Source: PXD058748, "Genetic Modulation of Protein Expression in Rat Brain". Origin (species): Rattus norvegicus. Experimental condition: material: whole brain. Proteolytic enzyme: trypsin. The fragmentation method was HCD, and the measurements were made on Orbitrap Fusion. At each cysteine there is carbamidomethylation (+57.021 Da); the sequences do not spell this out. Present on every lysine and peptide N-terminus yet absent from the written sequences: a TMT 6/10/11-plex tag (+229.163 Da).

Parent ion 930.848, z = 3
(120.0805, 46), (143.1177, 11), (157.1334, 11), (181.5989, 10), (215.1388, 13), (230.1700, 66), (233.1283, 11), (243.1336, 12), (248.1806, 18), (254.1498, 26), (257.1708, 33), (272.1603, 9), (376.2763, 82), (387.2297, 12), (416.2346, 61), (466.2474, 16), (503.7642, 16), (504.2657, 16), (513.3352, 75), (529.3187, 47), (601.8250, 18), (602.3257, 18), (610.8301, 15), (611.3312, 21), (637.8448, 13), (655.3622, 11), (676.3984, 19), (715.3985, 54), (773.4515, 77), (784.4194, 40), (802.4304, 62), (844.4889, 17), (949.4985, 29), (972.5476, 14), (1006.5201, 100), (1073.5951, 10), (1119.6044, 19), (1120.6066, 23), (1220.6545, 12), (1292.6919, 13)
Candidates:
1. ADIWSFGITAIELATGAAPYHK, 0.99
Elemental formula: C125[13C]8H202N28[15N]2O35 | Calculated monoisotopic mass: 2789.5158 Da | Backbone bonds with an ion: 15 of 21 | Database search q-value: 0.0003 | Source protein: Serine/threonine-protein kinase OSR1 (Oxsr1, A0A8I5ZNK2) | Protein positions: 208-229 | Organism: Rattus norvegicus | Order not shown by the fragments: A1-D2, A10-A14, G16-A17
Assigned peaks: b7+ = 1006.5201 | y1+ = 376.2763 | y4+ = 773.4515 | y2+ = 513.3352 | intact tag = 230.1700 | b5+ = 802.4304 | b2+ = 416.2346 | b4+ = 715.3985 | b3+ = 529.3187 | F immonium = 120.0805 | b5-H2O+ = 784.4194 | y2++ = 257.1708 | b6+ = 949.4985 | int(GIT-H2O) = 254.1498 | b8+ isotope = 1120.6066 | b8+ = 1119.6044 | y3+ = 676.3984 | y5+ = 844.4889 | y7+ = 972.5476 | int(IT) = 215.1388 | y4++ = 387.2297 | int(IE) = 243.1336 | b9+ = 1220.6545 | y8+ = 1073.5951 | int(GIT) = 272.1603